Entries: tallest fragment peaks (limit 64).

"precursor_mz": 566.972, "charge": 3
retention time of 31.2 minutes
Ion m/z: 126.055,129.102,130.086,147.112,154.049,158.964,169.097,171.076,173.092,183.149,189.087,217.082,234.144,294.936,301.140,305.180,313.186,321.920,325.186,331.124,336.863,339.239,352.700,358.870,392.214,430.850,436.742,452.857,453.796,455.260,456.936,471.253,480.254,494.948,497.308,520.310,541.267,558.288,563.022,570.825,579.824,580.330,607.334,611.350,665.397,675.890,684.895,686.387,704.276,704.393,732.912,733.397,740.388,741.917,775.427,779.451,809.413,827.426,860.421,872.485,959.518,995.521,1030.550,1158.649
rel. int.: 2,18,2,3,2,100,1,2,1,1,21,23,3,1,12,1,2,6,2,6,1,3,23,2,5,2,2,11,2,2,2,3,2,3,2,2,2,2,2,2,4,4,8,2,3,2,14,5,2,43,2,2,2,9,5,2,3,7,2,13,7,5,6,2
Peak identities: 147.112 -> y1 | 234.144 -> y2 | 305.180 -> y3 | 392.214 -> y4 | 520.310 -> y5 | 607.334 -> y6 | 704.393 -> y7 | 352.700 -> y7^2+ | 775.427 -> y8 | 872.485 -> y9 | 436.742 -> y9^2+ | 959.518 -> y10 | 480.254 -> y10^2+ | 1030.550 -> y11 | 1158.649 -> y12 | 579.824 -> y12^2+ | 684.895 -> y14^2+ | 456.936 -> y14^3+ | 741.917 -> y15^2+ | 494.948 -> y15^3+ | 217.082 -> b2 | 331.124 -> b3 | 541.267 -> b5 | 740.388 -> b7 | 827.426 -> b8 | 995.521 -> b10 | 733.397 -> b15^2+ | 129.102 -> y1-H2O | 130.086 -> y1-NH3 | 686.387 -> y7-H2O | 471.253 -> y10-H2O^2+ | 570.825 -> y12-H2O^2+ | 675.890 -> y14-H2O^2+ | 732.912 -> y15-H2O^2+ | 809.413 -> b8-H2O | 189.087 -> a2 | 169.097 -> internal PA | 313.186 -> internal PSK | 325.186 -> internal NPI | 339.239 -> internal PIK | 497.308 -> internal PIKAS | 558.288 -> internal PSKSAS | 580.330 -> y12^2+ iso1
Suggested sequence: SENPIKASPAPSKSASK [almost certain]
PTMs: none | Molecular formula: C72H123N21O26 | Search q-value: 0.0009

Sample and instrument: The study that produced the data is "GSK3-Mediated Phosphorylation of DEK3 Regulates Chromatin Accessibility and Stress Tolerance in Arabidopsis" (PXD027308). This one is from Arabidopsis thaliana. The sample: material: seedling nuclei; time: 10 days old; genotype: DEK3 T313D-GFP (phospho-mimic); treatment: GFP immunoprecipitation; extract: anti-GFP pull-down of cross-linked nuclear extract. The digest was prepared with trypsin. Fragmentation was carried out by HCD, with Q Exactive as the instrument.